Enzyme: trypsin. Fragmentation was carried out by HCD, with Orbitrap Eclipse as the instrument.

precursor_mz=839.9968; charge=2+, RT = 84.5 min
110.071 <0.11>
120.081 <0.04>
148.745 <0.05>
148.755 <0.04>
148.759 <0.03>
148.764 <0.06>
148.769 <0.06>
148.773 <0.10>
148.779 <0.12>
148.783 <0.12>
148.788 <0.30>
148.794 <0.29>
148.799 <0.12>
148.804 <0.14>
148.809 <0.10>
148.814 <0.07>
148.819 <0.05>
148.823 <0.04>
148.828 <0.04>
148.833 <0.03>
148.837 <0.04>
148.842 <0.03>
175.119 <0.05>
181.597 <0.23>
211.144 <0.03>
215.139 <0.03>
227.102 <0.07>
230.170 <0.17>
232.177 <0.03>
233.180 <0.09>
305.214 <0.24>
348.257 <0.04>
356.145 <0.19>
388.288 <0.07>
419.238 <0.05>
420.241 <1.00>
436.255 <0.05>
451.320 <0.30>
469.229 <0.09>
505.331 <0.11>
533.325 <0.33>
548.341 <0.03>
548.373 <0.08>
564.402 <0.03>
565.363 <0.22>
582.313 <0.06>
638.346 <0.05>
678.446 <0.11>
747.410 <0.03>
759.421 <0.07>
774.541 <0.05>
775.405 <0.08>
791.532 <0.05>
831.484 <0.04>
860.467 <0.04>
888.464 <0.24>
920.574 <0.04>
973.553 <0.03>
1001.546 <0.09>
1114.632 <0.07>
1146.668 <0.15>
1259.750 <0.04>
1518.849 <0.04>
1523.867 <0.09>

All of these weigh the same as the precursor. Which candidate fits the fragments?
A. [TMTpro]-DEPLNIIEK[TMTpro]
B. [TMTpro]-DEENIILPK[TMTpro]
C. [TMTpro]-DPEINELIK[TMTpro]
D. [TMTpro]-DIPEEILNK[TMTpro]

Answer: D

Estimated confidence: 0.99
Peak annotations: 211.144 internal IP, 227.102 internal PE, 305.214 whole tag, 356.145 internal PEE, 420.241 b1, 451.320 y1, 469.229 internal IPEE, 505.331 a2, 533.325 b2, 548.341 y2-17, 565.363 y2, 582.313 internal PEEIL, 678.446 y3, 759.421 b4, 791.532 y4, 831.484 prec-17(2+), 860.467 a5, 888.464 b5, 920.574 y5, 973.553 a6, 1001.546 b6, 1114.632 b7, 1146.668 y7, 1259.750 y8